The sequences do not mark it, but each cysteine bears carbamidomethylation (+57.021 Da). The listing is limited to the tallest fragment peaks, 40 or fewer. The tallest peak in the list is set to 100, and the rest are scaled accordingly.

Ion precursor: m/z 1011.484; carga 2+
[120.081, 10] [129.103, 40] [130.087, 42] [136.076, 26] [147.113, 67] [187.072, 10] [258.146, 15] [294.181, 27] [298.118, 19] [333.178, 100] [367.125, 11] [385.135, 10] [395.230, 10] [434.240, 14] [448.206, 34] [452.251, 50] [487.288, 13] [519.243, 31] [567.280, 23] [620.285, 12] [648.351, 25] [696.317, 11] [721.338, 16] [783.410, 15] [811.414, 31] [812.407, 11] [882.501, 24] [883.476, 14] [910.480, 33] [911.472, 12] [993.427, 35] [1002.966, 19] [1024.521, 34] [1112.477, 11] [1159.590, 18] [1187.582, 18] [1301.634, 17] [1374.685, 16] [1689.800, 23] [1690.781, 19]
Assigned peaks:
129.103  y1-H2O
130.087  y1-NH3
136.076  Imm-Y
147.113  y1
187.072  internal AD
258.146  y2-H2O
333.178  y3
448.206  y4
519.243  y5
620.285  y6
648.351  b6
721.338  y7
811.414  b7
910.480  b8
1002.966  prec-NH3 2+
1024.521  b9
1112.477  y10
1159.590  a10
1187.582  b10
1301.634  b11
1689.800  b15
Best match: RSLGYAYVNYNTTADGEK
Estimated confidence: secure
Alternatives: none
Modifications: none
Explained intensity: 64%
Bond coverage: 11 of 17
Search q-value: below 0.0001
Protein's organism: Neurospora crassa
Residues whose order the peaks leave open: R1-A6, G16-E17

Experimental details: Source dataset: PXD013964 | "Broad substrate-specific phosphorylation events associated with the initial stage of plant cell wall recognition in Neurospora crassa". The sample was sourced from Neurospora crassa. Sample conditions: strain: FGSC 2489; genotype: wild type; medium: Vogel's salts, pre-grown on 2% sucrose; treatment: D-xylose; dose: 2 mM; time: 2 minute. Protease: trypsin. Source instrument: Q Exactive.